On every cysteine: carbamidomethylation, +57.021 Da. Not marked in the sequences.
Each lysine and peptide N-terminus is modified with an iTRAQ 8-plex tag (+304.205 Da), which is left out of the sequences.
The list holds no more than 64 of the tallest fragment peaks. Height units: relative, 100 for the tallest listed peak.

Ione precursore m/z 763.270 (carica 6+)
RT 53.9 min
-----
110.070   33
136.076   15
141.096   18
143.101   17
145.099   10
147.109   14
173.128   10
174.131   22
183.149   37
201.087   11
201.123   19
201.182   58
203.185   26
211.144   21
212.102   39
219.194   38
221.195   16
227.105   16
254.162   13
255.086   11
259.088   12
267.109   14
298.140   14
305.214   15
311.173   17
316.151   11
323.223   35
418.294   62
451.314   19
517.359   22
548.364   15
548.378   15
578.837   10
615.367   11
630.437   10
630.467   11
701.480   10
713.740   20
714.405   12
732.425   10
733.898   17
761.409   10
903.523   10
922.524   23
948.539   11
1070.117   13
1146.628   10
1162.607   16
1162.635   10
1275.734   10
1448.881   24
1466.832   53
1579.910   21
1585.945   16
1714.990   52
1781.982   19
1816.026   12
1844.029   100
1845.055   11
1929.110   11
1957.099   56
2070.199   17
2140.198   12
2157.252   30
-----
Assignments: 451.314 is y1 +K, 548.378 is y2 +P, 903.523 is y5 +PEE, 578.837 is y7++ +PR, 1466.832 is y10 +PNV, 1579.910 is y11 +L, 1781.982 is y13 +SD, 418.294 is b1 +I, 517.359 is b2 +V, 630.437 is b3 +L, 701.480 is b4 +A, 2070.199 is y33-NH3++, 761.409 is b12-H2O++, 298.140 is LSD-H2O internal, 311.173 is PNV internal, 316.151 is LSD internal, 110.070 is immonium H, 305.214 is tag ion
Putative IDs:
1) IVLAASGVEHEELLSIAKPLLSDLPNVPRPEEPK as its M+1 isotope (0.40)
Precursor neutral mass: 4573.576 Da (M+1 peak)

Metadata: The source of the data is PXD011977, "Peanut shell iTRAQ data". The material is from Arachis hypogaea. Digestion enzyme: trypsin. MS/MS acquired on TripleTOF 5600.